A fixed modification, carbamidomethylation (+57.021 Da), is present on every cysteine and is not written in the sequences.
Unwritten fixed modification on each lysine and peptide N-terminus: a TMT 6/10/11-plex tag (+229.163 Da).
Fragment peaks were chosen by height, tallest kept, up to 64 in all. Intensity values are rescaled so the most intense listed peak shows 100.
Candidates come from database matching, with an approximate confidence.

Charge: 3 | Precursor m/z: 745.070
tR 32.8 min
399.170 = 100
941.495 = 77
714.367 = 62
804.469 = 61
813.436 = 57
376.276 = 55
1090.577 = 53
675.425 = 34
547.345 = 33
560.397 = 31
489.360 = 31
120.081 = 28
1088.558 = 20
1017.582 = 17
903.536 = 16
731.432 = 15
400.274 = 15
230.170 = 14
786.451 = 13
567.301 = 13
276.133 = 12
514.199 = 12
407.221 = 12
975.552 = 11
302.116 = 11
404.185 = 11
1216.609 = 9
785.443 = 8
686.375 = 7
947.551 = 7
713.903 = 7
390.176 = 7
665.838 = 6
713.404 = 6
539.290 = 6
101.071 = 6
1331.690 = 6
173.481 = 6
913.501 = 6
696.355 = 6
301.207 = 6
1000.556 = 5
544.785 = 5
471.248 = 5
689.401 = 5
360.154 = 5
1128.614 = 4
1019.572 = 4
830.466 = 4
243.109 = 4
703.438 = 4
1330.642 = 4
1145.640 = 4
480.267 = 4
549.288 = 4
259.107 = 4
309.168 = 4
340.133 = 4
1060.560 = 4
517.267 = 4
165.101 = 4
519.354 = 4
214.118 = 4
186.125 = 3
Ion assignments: 376.276 -> y1 | 489.360 -> y2 | 560.397 -> y3 | 675.425 -> y4 | 804.469 -> y5 | 903.536 -> y6 | 1017.582 -> y7 | 1145.640 -> y8 | 480.267 -> b2 | 567.301 -> b3 | 714.367 -> b4 | 813.436 -> b5 | 941.495 -> b6 | 1088.558 -> b7 | 786.451 -> y5-H2O | 1000.556 -> y7-NH3 | 1128.614 -> y8-NH3 | 549.288 -> b3-H2O | 696.355 -> b4-H2O | 686.375 -> a4 | 785.443 -> a5 | 913.501 -> a6 | 186.125 -> int(NV-CO) | 214.118 -> int(NV) | 243.109 -> int(QN) | 276.133 -> int(QF) | 390.176 -> int(FQN) | 101.071 -> Imm-Q | 120.081 -> Imm-F | 230.170 -> tag ion
Proposed peptides:
1. SYSFVQFQNVEDAIK: very high
Mods: only the fixed ones | Molecular formula: C97[13C]8H159N21[15N]2O30 | Matched intensity: 61% | Backbone bonds with an ion: 13 of 14 | Protein match: RRM domain-containing protein (CHLRE_16g674250v5, A0A2K3CVI3) | Species: Chlamydomonas reinhardtii | Precursor neutral mass: 2232.188 Da

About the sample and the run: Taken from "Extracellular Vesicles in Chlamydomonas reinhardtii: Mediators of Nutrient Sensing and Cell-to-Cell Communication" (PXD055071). The biological source of the sample is Chlamydomonas reinhardtii. Experimental condition: material: extracellular vesicles from culture medium. The digestion used trypsin. The peptide ions were fragmented by HCD; the mass spectrometer was Orbitrap Fusion.